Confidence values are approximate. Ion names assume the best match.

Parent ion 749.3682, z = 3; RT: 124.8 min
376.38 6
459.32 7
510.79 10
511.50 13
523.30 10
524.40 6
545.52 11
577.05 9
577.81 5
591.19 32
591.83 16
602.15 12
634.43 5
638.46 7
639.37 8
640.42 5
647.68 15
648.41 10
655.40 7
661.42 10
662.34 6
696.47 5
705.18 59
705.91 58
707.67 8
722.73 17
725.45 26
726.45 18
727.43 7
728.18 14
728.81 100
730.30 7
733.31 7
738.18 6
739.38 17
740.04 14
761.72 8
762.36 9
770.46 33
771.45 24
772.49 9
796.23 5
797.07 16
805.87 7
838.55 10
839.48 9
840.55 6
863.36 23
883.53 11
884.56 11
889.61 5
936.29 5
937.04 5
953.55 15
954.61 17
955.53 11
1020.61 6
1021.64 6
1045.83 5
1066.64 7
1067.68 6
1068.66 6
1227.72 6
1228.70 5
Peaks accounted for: 376.38 is y1; 510.79 is b6²⁺; 523.30 is y2; 591.19 is b7²⁺; 638.46 is y3; 647.68 is b8²⁺; 655.40 is b3; 705.18 is b9²⁺; 725.45 is y4; 761.72 is b10²⁺; 770.46 is b4; 838.55 is y5; 883.53 is b5; 953.55 is y6; 1020.61 is b6; 1066.64 is y7
Peptide: [TMT6plex]-FYDDLHC[Carbamidomethyl]IDISDM[Oxidation]K[TMT6plex]
Conf.: secure, 99%
Lower-ranked matches: -
Mods: a TMT 6/10/11-plex tag on the N-terminus, carbamidomethylation on C7, oxidation on M13 and a TMT 6/10/11-plex tag on K14; Elemental formula: C93[13C]8H154N20[15N]2O31S2; Monoisotopic mass: 2245.0801 Da; Bond coverage: 11 of 13; Protein match: Rab9 effector protein with kelch motifs (RABEPK, Q7Z6M1); Precursor neutral mass: 2245.083 Da

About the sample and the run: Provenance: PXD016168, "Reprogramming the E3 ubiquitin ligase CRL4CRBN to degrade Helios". The sample analysed here came from Homo sapiens. Sample conditions: run type: fraction series; strain: Jurkat; material: cells; health: T-cell acute lymphoblastic leukemia cell line; time: 4 hours; tmt channels: vehicle (DMSO) x3, ALV1 1 µM, ALV2 1 µM; fraction: 18. The proteins underwent trypsin digestion. The instrument in this experiment was Orbitrap Fusion Lumos; ions were fragmented by CID. Fragment m/z values are accurate only to about 0.5.